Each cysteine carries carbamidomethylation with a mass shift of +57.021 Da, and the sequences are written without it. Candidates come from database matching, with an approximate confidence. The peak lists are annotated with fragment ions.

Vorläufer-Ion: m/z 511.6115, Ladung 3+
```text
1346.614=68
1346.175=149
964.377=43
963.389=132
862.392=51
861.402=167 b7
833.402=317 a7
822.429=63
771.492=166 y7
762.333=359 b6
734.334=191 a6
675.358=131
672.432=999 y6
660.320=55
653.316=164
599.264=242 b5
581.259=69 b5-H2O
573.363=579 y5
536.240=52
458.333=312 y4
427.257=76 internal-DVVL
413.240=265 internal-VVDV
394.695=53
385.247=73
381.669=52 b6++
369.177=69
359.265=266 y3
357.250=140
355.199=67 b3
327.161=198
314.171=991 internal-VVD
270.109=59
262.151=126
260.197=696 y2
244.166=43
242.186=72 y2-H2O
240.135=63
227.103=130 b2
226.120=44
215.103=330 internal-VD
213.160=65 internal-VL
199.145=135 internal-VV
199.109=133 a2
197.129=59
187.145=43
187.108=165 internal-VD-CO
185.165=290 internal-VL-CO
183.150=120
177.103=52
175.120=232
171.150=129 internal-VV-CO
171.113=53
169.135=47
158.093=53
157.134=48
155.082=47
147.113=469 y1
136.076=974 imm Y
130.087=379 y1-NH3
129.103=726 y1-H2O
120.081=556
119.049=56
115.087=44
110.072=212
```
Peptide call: PEKEDYVVDVVLK (confidence 0.99)
Modifications: none; Calculated mass: 1531.8134 Da; Precursor error: -0.5 ppm; Matched intensity: 74%; Bonds covered: 10 of 12; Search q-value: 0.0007; Species: Verticillium dahliae; Neutral mass: 1531.813 Da; Specificity: one end was not made by the enzyme

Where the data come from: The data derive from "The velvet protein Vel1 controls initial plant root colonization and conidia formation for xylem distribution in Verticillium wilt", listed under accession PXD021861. The sample was sourced from Verticillium dahliae JR2. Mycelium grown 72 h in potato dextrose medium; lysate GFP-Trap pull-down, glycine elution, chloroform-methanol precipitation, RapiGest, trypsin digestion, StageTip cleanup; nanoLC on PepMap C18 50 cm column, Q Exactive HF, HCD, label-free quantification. Sample details: strain: JR2; material: mycelium; medium: potato dextrose medium; time: 72 h growth; extract: GFP-Trap affinity pull-down. Peptides were generated by digestion with trypsin. Acquired on Q Exactive HF. Where isotope peaks gave a fragment's charge, it was converted to its singly charged m/z.